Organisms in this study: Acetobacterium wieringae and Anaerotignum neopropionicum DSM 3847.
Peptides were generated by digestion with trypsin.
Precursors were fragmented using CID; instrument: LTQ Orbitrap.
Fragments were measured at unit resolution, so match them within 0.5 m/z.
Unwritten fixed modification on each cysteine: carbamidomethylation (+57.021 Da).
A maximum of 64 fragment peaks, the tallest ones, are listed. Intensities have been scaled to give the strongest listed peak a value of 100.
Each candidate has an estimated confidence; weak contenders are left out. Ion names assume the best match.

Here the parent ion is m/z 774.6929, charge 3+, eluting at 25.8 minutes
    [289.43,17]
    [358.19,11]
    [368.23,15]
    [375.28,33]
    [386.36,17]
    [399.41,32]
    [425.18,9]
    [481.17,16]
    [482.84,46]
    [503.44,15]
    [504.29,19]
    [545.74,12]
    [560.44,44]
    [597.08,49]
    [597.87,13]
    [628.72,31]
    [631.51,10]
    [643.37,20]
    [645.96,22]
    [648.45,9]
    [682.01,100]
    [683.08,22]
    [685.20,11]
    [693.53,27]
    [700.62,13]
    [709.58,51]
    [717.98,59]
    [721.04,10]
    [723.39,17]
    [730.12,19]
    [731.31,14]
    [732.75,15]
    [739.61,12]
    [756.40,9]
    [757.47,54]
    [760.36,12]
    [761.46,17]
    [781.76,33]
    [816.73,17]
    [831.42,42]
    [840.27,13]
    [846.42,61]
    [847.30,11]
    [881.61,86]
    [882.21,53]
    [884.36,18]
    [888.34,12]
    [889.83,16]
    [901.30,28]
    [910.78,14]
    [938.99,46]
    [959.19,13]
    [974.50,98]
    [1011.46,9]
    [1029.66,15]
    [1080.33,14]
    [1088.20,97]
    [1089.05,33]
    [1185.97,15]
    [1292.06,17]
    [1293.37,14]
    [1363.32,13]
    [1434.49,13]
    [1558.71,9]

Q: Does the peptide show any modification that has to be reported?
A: Yes, modified as follows: oxidation on M9.

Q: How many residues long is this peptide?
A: A total of 25 residues.

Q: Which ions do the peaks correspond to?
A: {"375.28": "y3", "503.44": "y5", "560.44": "y6", "631.51": "y7", "760.36": "y8", "831.42": "y9", "888.34": "y10", "597.08": "b12(2+)", "1434.49": "b15", "717.98": "b15(2+)", "781.76": "b17(2+)", "846.42": "b18(2+)", "881.61": "b19(2+)", "910.78": "b20(2+)", "938.99": "b21(2+)", "974.50": "b22(2+)", "1088.20": "b24(2+)", "358.19": "y3-NH3"}

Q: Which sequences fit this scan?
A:
1) SGTGNTQEM[+15.9949]AEAVAAGAEAGGAEVK (confident, 99%)

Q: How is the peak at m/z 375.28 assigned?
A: m/z: 375.28 | Ion: y3 | Description: the last 3 residues (EVK), charge 1+

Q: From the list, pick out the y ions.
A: y3, y5, y6, y7, y8, y9 and y10.

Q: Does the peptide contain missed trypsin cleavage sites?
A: No, none.